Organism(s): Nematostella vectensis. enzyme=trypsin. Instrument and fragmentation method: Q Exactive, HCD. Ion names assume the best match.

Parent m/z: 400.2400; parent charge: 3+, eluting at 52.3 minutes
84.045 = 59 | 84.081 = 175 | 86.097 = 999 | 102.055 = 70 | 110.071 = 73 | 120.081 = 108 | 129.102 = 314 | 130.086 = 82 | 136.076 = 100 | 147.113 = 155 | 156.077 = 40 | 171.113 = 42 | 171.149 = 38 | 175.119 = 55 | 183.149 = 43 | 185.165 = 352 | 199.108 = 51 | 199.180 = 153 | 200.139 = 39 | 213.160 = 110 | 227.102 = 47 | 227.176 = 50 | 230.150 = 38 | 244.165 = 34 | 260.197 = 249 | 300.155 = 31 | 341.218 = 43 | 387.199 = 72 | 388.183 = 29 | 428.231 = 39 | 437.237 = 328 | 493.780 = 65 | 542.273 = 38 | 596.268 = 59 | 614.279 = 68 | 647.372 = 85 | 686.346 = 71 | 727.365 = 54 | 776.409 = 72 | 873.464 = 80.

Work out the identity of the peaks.
- 84.05: imm(E-H2O)
- 84.08: imm(K-NH3)
- 86.10: imm(L/I)
- 102.06: imm(E)
- 129.10: y1-H2O+
- 130.09: y1-NH3+
- 147.11: y1+
- 185.17: a2+
- 199.11: internal PE-CO
- 199.18: internal IL-CO
- 213.16: b2+
- 227.10: internal PE
- 227.18: internal IL
- 260.20: y2+
- 388.18: internal GSKD
- 428.23: y8-H2O++
- 437.24: y8++
- 493.78: y9++
- 614.28: internal PEGSKD
- 647.37: y6+
- 776.41: y7+
- 873.46: y8+

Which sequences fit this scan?
VILPEGSKDIK
Match confidence: 99%